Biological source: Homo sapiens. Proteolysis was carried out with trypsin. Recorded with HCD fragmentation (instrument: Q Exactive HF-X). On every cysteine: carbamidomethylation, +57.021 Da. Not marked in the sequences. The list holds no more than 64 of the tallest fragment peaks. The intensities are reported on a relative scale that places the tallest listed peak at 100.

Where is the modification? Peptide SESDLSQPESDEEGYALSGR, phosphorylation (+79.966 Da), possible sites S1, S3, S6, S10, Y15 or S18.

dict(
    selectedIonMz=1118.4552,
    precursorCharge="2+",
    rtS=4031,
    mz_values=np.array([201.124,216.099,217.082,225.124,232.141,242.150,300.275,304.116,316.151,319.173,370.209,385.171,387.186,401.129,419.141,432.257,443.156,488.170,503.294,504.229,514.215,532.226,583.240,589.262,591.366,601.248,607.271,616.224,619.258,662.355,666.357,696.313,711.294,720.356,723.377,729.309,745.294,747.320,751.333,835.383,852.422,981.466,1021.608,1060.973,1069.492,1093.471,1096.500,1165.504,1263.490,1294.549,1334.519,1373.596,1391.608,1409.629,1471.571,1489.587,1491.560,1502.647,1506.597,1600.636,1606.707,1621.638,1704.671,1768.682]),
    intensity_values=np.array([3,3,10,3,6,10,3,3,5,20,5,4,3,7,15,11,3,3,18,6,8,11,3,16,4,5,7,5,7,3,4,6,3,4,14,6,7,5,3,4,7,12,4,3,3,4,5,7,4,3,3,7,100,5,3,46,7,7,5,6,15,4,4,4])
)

Localized to S10: SESDLSQPES[Phospho]DEEGYALSGR. Localization to S10 is in line with b_6 at 619.258, y_13^2 at 745.294 and y_13 at 1489.587; localization to S6 is not. Checked against y_7 at 723.377, y_8 at 852.422 and y_9 at 981.466: S10 fits, no fit for Y15. b_4 at 419.141, b_5 at 532.226 and y_13 at 1489.587: consistent with S10, not with S3.

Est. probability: 0.99
Ion assignments:
232.141	y_2
319.173	y_3
432.257	y_4
503.294	y_5
666.357	y_6
723.377	y_7
852.422	y_8
981.466	y_9
1096.500	y_10
1263.490	y_11
1489.587	y_13
745.294	y_13^2
1704.671	y_15
217.082	b_2
304.116	b_3
419.141	b_4
532.226	b_5
619.258	b_6
747.320	b_7
1165.504	y_11-H3PO4
1294.549	y_12-H3PO4
1391.608	y_13-H3PO4
1471.571	y_13-H2O
696.313	y_13-H3PO4^2
1606.707	y_15-H3PO4
401.129	b_4-H2O
514.215	b_5-H2O
601.248	b_6-H2O
729.309	b_7-H2O
504.229	a_5
201.124	internal LS
216.099	internal SQ
316.151	internal SDL